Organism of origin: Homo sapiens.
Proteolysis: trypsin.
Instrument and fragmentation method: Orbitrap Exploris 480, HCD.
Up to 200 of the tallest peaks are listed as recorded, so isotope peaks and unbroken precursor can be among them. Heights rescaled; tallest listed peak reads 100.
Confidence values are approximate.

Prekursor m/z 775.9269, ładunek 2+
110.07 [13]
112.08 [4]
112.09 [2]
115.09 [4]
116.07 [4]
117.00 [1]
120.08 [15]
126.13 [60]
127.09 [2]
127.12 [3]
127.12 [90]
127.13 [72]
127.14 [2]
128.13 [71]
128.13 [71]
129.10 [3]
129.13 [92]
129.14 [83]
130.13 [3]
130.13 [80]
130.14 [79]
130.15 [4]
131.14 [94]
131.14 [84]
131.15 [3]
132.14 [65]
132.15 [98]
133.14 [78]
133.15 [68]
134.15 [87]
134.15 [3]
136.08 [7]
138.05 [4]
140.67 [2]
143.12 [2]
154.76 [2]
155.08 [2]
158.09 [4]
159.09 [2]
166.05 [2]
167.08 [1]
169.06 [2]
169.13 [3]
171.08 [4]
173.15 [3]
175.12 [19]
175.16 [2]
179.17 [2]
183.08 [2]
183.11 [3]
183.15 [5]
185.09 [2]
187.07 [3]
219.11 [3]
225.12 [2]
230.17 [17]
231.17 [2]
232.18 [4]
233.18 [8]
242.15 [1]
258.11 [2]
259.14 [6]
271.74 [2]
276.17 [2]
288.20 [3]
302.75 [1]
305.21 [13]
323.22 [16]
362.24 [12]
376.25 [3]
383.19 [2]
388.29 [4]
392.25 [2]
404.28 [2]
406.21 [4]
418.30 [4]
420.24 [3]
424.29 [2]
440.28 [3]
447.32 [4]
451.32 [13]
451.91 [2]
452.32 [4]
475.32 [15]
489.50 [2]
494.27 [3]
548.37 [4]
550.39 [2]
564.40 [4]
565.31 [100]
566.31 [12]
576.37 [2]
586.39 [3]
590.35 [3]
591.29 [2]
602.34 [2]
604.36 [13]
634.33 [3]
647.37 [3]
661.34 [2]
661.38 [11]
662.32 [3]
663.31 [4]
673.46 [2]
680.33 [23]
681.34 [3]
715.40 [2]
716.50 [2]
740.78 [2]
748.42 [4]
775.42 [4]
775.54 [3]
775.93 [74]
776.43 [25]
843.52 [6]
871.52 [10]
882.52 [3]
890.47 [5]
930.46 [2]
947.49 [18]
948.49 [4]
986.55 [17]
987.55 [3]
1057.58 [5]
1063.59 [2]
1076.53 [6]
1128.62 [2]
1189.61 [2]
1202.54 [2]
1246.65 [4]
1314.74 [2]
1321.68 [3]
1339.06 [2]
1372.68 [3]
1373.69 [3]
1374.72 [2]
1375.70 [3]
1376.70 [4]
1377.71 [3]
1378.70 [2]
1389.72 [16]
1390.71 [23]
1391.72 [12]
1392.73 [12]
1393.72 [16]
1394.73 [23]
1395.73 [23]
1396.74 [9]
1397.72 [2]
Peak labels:
175.12: y1 +R
276.17: y2 +T
494.27: y4 +AF
565.31: y5 +A
680.33: y6 +D
890.47: y8 +PI
947.49: y9 +G
1076.53: y10 +E
1189.61: y11 +I
362.24: b1 +[+304.2071]-G
475.32: b2 +I
604.36: b3 +E
661.38: b4 +G
871.52: b6 +PI
986.55: b7 +D
1057.58: b8 +A
1128.62: b9 +A
158.09: y1-NH3
259.14: y2-NH3
406.21: y3-NH3
662.32: y6-H2O
663.31: y6-NH3
930.46: y9-NH3
447.32: a2
576.37: a3
843.52: a6
775.93: parent^2
127.09: int(GP-CO)
155.08: int(GP)
169.06: int(EG-H2O)
187.07: int(EG)
219.11: int(AF)
258.11: int(DAA)
383.19: int(GPID)
112.09: imm. R-NH3
120.08: imm. F
305.21: intact tag
126.13: reporter ion
127.12: reporter ion
127.12: reporter ion
127.13: reporter ion
127.14: reporter ion
128.13: reporter ion
128.13: reporter ion
129.13: reporter ion
129.14: reporter ion
130.13: reporter ion
130.13: reporter ion
130.14: reporter ion
130.15: reporter ion
131.14: reporter ion
131.14: reporter ion
131.15: reporter ion
132.14: reporter ion
132.15: reporter ion
133.14: reporter ion
133.15: reporter ion
134.15: reporter ion
134.15: reporter ion
566.31: y5 13C
681.34: y6 13C
776.43: parent^2 13C
948.49: y9 13C
987.55: b7 13C
Leading candidate: [+304.2071]-GIEGPIDAAFTR
Confidence: 0.99
Molecular formula: C63[13C]7H112N16[15N]2O21
Theoretical neutral mass: 1549.8425 Da
Precursor mass error: -2.1 ppm
Explained intensity: 82%
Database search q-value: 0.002
Source protein: Vitronectin (VTN, P04004)
Residues: 201-212
Organism: Homo sapiens
Neutral mass: 1549.839 Da
Residues the ladder does not order: P5-I6